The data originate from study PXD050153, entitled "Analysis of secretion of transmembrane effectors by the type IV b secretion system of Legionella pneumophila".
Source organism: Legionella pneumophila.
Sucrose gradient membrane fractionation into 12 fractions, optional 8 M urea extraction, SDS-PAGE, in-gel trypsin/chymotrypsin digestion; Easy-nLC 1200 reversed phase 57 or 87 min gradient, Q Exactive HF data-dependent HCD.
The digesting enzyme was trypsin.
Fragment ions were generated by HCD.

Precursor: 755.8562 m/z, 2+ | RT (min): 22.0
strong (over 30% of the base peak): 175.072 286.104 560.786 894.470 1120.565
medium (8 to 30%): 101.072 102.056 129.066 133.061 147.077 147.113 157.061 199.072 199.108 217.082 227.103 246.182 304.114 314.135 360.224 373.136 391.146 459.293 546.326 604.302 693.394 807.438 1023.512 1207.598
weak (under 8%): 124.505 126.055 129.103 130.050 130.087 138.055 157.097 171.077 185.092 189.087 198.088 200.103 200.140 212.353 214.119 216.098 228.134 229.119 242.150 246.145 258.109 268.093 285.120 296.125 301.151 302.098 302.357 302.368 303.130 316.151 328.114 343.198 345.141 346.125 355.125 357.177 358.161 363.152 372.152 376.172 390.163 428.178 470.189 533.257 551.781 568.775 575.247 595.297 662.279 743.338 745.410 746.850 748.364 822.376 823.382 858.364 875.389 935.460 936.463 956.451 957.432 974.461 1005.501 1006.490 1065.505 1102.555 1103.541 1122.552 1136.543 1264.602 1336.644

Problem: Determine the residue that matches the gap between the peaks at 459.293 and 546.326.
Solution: Gap 87.033: serine (S), residue mass 87.032.

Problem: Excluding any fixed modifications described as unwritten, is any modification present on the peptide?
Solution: Yes, the peptide bears deamidation on Q3.

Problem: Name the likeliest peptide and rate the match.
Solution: SSQ[Deamidated]SPESNFSVNVK
Match probability: 99%

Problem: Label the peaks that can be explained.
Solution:
imm E 102.056
y1-H2O 129.103
y1-NH3 130.087
a2 147.077
y1 147.113
b2-H2O 157.061
SP-CO internal 157.097
b2 175.072
SP internal 185.092
SQ[Deamidated]-CO internal 189.087
SQ[Deamidated]-H2O internal 199.072
PE-CO internal 199.108
VN internal 214.119
SQ[Deamidated] internal 217.082
PE internal 227.103
y2 246.182
b3-H2O 286.104
Q[Deamidated]SP-H2O internal 296.125
SVN internal 301.151
b3 304.114
Q[Deamidated]SP internal 314.135
y3-NH3 343.198
y3 360.224
a4 363.152
b4-H2O 373.136
b4 391.146
PESN internal 428.178
y4 459.293
b5-H2O 470.189
y5 546.326
y10-H2O++ 551.781
y10++ 560.786
PESNF internal 575.247
y11-H2O++ 595.297
y11++ 604.302
PESNFS internal 662.279
y6 693.394
precursor-H2O++ 746.850
y7 807.438
y8 894.470
y9-H2O 1005.501
y9-NH3 1006.490
y9 1023.512
y10-H2O 1102.555
y10-NH3 1103.541
y10 1120.565
y11 1207.598
y12 1336.644

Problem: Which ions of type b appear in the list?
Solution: b2, b3 and b4.

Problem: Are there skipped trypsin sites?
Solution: Count: 0.

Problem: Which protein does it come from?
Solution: SPOR domain-containing protein (JBJ86_01950, A0AAN5PH53), residues 34 to 47 (shared; other genes: 3).